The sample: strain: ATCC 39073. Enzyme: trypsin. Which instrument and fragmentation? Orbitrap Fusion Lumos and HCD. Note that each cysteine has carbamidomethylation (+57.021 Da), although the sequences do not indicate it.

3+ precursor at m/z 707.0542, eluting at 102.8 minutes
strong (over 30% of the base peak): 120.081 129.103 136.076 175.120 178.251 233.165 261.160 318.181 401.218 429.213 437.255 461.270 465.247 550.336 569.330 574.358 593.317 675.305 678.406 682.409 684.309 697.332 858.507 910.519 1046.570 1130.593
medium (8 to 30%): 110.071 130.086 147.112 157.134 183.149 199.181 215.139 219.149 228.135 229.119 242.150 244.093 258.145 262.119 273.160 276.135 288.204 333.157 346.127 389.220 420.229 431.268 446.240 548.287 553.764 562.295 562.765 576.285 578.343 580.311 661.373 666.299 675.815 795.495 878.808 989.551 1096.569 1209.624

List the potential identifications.
MRPIAIIDYGMGNLLSVQK, 0.99

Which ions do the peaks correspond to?
y1: 147.11
y4: 461.27
y5: 574.36
y8: 858.51
y9: 989.55
y10: 1046.57
y11: 1209.62
b5: 569.33
b6: 682.41
b7: 795.50
b8: 910.52
b10: 1130.59
y1-18: 129.10
y1-17: 130.09
y2-17: 258.15
Y immonium: 136.08

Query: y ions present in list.
y1, y4, y5, y8, y9, y10 and y11.

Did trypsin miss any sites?
Missed cleavages: none.

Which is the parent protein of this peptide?
Imidazole glycerol phosphate synthase subunit HisH (hisH, Q2RGW0), residues 1 to 19 (not unique: other genes encoding it, 1).

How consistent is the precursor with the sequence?
+3.7 ppm, based on a calculated m/z of 707.0516.